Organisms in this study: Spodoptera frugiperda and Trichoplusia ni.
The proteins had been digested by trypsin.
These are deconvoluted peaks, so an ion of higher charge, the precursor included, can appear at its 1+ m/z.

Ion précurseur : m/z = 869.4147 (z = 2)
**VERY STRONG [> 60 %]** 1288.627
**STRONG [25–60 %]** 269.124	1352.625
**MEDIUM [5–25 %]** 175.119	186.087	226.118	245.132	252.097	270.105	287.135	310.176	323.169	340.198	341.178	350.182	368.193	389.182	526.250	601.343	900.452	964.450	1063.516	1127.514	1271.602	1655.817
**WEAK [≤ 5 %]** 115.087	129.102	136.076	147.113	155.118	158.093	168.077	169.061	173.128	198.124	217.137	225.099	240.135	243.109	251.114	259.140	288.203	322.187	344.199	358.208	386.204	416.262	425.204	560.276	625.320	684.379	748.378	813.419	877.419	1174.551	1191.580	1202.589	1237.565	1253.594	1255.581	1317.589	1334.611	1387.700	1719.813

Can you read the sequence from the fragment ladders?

Precursor m/z 869.4147, charge 2+, neutral mass 1736.815 Da.

Starting from water plus a proton (19.018), the y series reads from the C-terminus:
y1 175.119: +156.101 = R
y2 288.203: +113.084 = L/I
y3 416.262: +128.059 = Q
y5 601.343: +185.081 = a gap that fits A + N, or G + Q (order open)
y6 748.378: +147.035 = M(+15.99)
y7 877.419: +129.041 = E
y8 964.450: +87.031 = S
y9 1127.514: +163.064 = Y
y10 1255.581: +128.067 = Q
y11 1352.625: +97.044 = P
Last y ion to whole peptide (MH+): 385.20 = residues not identified by this step

b ladder, starting at 1.007 for a proton, read from the N-terminus:
b2 186.087: +185.080 = a gap that fits A + N, or G + Q (order open)
b3 287.135: +101.048 = T
b4 386.204: +99.069 = V

These singly charged ions give only part of the sequence: (185.080 Da)TVPQYSEM[Oxidation](185.081 Da)QLR. L = Leu or Ile.

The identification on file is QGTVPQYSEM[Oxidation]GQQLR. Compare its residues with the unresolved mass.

QG accounts for the 185.080 gap (calc. 185.080).
GQ accounts for the 185.081 gap (calc. 185.080).
Calculated mass 1736.815 Da; observed 1736.815 Da.

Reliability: almost certain
Fragment assignments:
ion	m/z
imm. Y	136.076
a2	158.093
b2-H2O	168.077
b2-NH3	169.061
y1	175.119
b2	186.087
internal-PQ-CO	198.124
internal-PQ	226.118
a3	259.140
b3-H2O	269.124
b3-NH3	270.105
b3	287.135
y2	288.203
a4	358.208
b4-H2O	368.193
b4	386.204
internal-PQY	389.182
y3	416.262
y5	601.343
y6-CH4SO	684.379
y6	748.378
y7-CH4SO	813.419
y7	877.419
y8-CH4SO	900.452
y8	964.450
y9-CH4SO	1063.516
y9	1127.514
y10-CH4SO	1191.580
y10-H2O	1237.565
y10	1255.581
y11-CH4SO	1288.627
y11-H2O	1334.611
y11	1352.625
y12-CH4SO	1387.700